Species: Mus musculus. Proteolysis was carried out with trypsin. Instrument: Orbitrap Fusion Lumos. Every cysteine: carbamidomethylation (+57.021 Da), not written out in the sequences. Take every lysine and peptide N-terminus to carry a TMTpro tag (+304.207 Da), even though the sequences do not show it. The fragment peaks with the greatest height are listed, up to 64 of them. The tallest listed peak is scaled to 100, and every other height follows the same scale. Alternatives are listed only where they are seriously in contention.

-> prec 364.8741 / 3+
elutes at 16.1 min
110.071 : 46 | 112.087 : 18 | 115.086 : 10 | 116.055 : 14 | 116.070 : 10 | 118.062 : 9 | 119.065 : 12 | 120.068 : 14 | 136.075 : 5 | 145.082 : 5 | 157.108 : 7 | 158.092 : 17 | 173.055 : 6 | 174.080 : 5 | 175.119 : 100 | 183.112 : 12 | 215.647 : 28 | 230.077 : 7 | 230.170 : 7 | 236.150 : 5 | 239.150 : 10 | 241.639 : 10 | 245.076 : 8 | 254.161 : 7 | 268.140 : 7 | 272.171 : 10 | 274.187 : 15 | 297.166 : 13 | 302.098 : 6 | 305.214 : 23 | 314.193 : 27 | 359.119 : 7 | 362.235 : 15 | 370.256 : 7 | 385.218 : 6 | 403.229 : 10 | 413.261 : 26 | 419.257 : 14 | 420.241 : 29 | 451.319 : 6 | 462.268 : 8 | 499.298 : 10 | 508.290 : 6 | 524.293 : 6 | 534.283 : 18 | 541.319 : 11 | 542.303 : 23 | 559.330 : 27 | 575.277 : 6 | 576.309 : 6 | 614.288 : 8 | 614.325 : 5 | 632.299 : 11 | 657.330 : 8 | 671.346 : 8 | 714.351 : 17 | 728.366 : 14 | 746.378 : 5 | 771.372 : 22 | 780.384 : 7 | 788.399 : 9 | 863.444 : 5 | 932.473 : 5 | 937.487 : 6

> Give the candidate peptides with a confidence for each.
* GGDEVRR | very high

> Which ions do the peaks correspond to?
immonium R-NH3 = 112.087, y1-H2O = 157.108, y1-NH3 = 158.092, y1 = 175.119, y3²⁺ = 215.647, int(GDE) = 302.098, tag ion = 305.214, y2-NH3 = 314.193, b1 = 362.235, int(EVR) = 385.218, y3-NH3 = 413.261, b2 = 419.257, b3 = 534.283, y4-H2O = 541.319, y4-NH3 = 542.303, y4 = 559.330, y5-NH3 = 657.330, y6-NH3 = 714.351

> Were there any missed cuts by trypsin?
1 in total, after R6.

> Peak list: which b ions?
b1, b2 and b3.

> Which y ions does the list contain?
y1, y3 and y4.